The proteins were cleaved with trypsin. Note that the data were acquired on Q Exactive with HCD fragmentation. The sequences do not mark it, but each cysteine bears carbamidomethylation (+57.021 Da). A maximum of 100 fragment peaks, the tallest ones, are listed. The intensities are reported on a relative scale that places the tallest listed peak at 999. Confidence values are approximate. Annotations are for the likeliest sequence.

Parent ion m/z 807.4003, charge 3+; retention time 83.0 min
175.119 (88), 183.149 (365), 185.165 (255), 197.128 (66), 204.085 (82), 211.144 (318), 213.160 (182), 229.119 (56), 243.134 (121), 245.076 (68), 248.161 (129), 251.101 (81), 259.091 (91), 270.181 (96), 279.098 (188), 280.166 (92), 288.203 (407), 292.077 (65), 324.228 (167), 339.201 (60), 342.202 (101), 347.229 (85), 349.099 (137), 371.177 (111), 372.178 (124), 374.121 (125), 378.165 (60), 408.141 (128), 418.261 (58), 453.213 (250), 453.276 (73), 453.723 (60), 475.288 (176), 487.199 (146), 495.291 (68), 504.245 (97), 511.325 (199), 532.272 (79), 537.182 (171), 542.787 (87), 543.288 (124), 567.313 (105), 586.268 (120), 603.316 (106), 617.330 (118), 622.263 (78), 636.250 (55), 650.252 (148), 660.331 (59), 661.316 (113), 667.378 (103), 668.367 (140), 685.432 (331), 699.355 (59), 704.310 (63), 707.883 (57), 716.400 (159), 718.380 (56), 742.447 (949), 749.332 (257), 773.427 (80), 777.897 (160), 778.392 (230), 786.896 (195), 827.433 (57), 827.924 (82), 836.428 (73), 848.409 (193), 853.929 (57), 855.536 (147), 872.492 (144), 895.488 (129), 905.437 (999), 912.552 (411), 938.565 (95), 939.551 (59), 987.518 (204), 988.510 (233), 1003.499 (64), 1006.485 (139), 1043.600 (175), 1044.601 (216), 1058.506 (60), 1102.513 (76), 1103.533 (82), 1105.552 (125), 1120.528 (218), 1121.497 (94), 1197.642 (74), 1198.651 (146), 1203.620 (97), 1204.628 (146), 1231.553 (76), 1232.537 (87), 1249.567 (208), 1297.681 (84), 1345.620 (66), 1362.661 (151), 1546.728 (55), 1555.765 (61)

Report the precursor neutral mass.
2419.179 Da [(m/z − 1.00728) × 3].

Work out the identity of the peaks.
175.119 (y1); 288.203 (y2); 532.272 (y4); 661.316 (y5); 905.437 (y7); 1006.485 (y8); 1120.528 (y9); 1249.567 (y10); 1362.661 (y11); 786.896 (y13++); 836.428 (y14++); 279.098 (b2); 408.141 (b3); 537.182 (b4); 749.332 (b6); 848.409 (b7); 1102.513 (y9-H2O); 1231.553 (y10-H2O); 1232.537 (y10-NH3); 1345.620 (y11-NH3); 1555.765 (y13-NH3); 777.897 (y13-H2O++); 778.392 (y13-NH3++); 827.433 (y14-H2O++); 827.924 (y14-NH3++); 251.101 (a2); 324.228 (internal PII); 342.202 (internal ELV); 372.178 (internal EEL); 374.121 (internal DEE); 567.313 (internal PIIEN)

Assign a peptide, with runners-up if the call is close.
YDEELVVPIIENTPFEEDLR, very strong

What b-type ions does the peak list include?
b2, b3, b4, b6 and b7.

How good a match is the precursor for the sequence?
From the calculated m/z, 807.4004, an error of -0.2 ppm follows.

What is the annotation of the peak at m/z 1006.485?
m/z 1006.485: y8, the last 8 residues (TPFEEDLR), charge 1+.

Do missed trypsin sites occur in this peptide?
None were missed.